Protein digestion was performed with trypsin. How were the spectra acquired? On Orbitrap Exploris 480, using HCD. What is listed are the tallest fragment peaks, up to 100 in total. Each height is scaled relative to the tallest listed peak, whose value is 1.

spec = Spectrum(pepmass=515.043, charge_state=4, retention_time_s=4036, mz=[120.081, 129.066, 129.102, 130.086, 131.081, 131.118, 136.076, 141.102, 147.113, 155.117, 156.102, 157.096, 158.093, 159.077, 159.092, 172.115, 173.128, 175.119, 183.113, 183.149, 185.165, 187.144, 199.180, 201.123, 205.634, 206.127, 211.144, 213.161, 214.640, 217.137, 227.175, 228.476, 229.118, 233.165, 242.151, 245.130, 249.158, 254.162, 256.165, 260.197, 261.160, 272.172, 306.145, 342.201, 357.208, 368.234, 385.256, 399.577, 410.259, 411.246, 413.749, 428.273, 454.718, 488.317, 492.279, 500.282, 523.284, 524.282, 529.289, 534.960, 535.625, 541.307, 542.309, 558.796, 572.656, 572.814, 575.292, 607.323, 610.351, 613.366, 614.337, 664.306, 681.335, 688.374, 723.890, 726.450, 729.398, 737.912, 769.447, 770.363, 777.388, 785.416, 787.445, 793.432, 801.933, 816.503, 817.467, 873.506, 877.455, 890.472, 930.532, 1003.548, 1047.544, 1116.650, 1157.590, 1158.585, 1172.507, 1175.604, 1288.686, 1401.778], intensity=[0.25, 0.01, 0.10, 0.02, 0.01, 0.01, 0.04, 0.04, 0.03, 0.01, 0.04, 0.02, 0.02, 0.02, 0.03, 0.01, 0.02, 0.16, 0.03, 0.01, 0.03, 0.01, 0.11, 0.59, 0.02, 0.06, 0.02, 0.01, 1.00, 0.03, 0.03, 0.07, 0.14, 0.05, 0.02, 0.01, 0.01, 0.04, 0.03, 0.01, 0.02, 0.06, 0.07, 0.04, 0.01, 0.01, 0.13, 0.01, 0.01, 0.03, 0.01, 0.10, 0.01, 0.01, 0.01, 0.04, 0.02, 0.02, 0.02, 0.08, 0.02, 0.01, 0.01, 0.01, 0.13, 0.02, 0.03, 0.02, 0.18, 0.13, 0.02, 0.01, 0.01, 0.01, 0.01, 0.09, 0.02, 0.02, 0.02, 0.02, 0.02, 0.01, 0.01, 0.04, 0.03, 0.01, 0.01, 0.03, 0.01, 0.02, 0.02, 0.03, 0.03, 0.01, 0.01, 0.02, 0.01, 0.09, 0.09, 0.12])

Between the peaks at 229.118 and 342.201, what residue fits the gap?
Here the gap is 113.083, a match for leucine or isoleucine (L/I) with its residue mass of 113.084.

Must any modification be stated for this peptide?
Modifications to report: none.

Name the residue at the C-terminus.
Residue: arginine (R).

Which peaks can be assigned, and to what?
y3++ at 214.640; a2 at 201.123; y15+++ at 610.351; y1 at 175.119; b2 at 229.118; y14+++ at 572.656; int. IL-CO at 199.180; y3 at 428.273; y13+++ at 534.960; y3-NH3++ at 206.127; int. PR at 254.162; imm. Y at 136.076; y13-NH3++ at 793.432; b3 at 342.201; y13++ at 801.933; y3-NH3 at 411.246; int. LV-CO at 185.165; int. IL at 227.175; y12-NH3++ at 729.398; y12++ at 737.912; y5 at 614.337; y1-NH3 at 158.093; int. IQ at 242.151; y3-H2O at 410.259; y7++ at 413.749; y12+++ at 492.279; y6++ at 357.208; y10+++ at 399.577; int. LV at 213.161

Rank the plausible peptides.
1. DILIQYDRTLLVADPRR [high, 99%]

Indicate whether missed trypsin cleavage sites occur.
The enzyme failed to cut after R8 and R16, giving a count of 2.